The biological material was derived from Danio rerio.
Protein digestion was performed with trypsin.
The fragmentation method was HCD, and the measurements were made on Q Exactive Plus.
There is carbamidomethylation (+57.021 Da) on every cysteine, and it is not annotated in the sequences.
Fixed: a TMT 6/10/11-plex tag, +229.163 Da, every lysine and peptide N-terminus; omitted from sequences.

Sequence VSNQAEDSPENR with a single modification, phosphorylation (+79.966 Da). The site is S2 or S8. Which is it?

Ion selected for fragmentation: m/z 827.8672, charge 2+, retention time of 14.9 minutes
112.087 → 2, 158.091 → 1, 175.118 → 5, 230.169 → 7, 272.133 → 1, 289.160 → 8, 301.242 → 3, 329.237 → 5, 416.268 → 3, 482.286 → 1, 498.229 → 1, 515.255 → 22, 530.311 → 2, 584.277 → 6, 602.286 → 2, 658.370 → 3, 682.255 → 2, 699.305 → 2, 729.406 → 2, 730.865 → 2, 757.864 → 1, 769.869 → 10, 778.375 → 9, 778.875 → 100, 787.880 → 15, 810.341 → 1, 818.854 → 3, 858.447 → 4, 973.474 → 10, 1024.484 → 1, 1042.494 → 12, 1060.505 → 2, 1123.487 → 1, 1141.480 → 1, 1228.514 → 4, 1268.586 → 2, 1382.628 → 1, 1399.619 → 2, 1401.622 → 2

b4 at 658.370, b6 at 858.447 and b7 at 973.474 can be explained by S8 but not by S2. The modification is assigned to S8: VSNQAEDS[Phospho]PENR.

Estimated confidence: 0.99
Identified fragments:
175.118	y1
289.160	y2
515.255	y4
682.255	y5
329.237	b1
416.268	b2
530.311	b3
658.370	b4
729.406	b5
858.447	b6
973.474	b7
158.091	y1-NH3
272.133	y2-NH3
498.229	y4-NH3
584.277	y5-H3PO4
699.305	y6-H3PO4
1141.480	y10-H3PO4
1228.514	y11-H3PO4
1042.494	b8-H3PO4
1268.586	b10-H3PO4
1382.628	b11-H3PO4
301.242	a1
778.875	precursor-H3PO4 2+
818.854	precursor-H2O 2+
112.087	imm R-NH3
230.169	tag ion